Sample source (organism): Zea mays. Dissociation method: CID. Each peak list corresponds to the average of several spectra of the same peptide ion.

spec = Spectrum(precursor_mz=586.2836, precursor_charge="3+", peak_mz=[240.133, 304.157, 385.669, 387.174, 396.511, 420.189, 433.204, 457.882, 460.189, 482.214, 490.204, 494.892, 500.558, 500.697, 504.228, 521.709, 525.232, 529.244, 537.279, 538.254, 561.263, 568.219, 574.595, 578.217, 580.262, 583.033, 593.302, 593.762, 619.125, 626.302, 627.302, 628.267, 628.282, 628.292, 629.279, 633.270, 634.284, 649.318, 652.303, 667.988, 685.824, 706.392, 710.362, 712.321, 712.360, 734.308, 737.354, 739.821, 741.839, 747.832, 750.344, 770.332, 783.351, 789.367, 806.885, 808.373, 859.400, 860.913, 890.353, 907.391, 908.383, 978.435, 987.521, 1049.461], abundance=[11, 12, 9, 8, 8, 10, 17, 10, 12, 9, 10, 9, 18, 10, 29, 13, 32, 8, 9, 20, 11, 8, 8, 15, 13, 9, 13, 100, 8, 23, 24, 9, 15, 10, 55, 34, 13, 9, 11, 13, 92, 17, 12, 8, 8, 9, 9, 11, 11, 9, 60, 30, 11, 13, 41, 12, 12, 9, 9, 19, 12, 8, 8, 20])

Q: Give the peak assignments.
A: 304.157 = y(2) +ER; 433.204 = y(3) +E; 504.228 = y(4) +A; 633.270 = y(5) +E; 770.332 = y(6) +H; 385.669 = y(6)++; 907.391 = y(7) +H; 978.435 = y(8) +A; 1049.461 = y(9) +A; 525.232 = y(9)++; 593.762 = y(10)++ +H; 629.279 = y(11)++ +A; 685.824 = y(12)++ +L; 750.344 = y(13)++ +E; 500.558 = y(13)+++; 806.885 = y(14)++ +L; 538.254 = y(14)+++; 387.174 = b(4); 627.302 = b(12)++; 890.353 = y(7)-NH3; 741.839 = y(13)-NH3++; 240.133 = b(3)-H2O; 580.262 = precursor-H2O+++; 908.383 = y(7) M+1

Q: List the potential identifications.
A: GSLELAHAAHHEAEER, 0.99